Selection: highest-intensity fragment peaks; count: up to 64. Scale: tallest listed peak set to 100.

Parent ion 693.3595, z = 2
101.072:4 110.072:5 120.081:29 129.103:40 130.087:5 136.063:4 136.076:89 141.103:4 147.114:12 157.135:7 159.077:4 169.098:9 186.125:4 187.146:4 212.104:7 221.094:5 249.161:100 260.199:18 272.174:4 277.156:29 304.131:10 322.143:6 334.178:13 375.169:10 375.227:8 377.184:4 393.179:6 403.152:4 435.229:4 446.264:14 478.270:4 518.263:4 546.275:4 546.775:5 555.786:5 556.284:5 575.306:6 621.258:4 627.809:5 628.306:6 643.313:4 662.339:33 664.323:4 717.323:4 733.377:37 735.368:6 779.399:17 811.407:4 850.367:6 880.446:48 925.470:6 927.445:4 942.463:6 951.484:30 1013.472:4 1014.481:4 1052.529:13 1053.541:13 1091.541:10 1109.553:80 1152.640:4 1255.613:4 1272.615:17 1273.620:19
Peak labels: 147.114 = y1; 260.199 = y2; 375.227 = y3; 446.264 = y4; 575.306 = y5; 662.339 = y6; 733.377 = y7; 880.446 = y8; 951.484 = y9; 1052.529 = y10; 1109.553 = y11; 1272.615 = y12; 277.156 = b2; 334.178 = b3; 435.229 = b4; 811.407 = b8; 129.103 = y1-H2O; 130.087 = y1-NH3; 1091.541 = y11-H2O; 546.275 = y11-H2O 2+; 627.809 = y12-H2O 2+; 249.161 = a2; 159.077 = internal GT; 221.094 = internal YG; 304.131 = internal YGT-H2O; 322.143 = internal YGT; 377.184 = internal GTAF; 393.179 = internal YGTA; 120.081 = imm(F); 136.076 = imm(Y); 628.306 = y12-H2O 2+ isotope; 1053.541 = y10 isotope; 1273.620 = y12 isotope
Likeliest peptide: IYGTAFASEADLK
Est. probability: 99%
Mass error: +12.3 ppm | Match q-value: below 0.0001 | Neutral mass: 1384.704 Da

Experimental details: The sample: material: cells; genotype: wild type; treatment: electron donor: methanol; dose: 20 mM; medium: sulfate basal medium with cobalt and vitamin B12; time: mid-exponential phase. Protease for the digest: trypsin. Which instrument and fragmentation? Orbitrap Exploris 480 and HCD.